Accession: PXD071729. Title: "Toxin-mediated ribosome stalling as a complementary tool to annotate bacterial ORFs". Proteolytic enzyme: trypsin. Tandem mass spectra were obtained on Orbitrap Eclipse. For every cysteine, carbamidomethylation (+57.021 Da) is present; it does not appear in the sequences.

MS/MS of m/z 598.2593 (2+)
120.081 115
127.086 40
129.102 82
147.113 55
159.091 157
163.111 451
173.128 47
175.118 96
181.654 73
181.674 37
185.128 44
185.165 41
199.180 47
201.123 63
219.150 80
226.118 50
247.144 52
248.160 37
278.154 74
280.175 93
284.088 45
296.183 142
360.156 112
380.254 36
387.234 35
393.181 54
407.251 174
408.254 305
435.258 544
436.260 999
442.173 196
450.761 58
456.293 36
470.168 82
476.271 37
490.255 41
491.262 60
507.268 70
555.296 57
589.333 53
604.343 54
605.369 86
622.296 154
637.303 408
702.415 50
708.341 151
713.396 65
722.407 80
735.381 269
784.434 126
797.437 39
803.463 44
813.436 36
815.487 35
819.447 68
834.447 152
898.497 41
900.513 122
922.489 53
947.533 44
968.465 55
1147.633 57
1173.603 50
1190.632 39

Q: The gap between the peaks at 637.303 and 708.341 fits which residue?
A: The observed gap, 71.038, agrees with the residue mass of alanine (A), 71.037.

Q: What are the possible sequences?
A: EGDWAPFDMK (confidence 99%)

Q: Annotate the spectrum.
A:
120.081: immonium F
129.102: y1-H2O
147.113: y1
159.091: immonium W
278.154: y2
284.088: b3-H2O
393.181: y3
470.168: b4-H2O
637.303: y5
708.341: y6
Probable second peptide in the scan: GGESGSPSTSLVLDQFGR (3+), giving y1 175.118, y4 507.268, y5 622.296, y6 735.381, y7 834.447, y8 947.533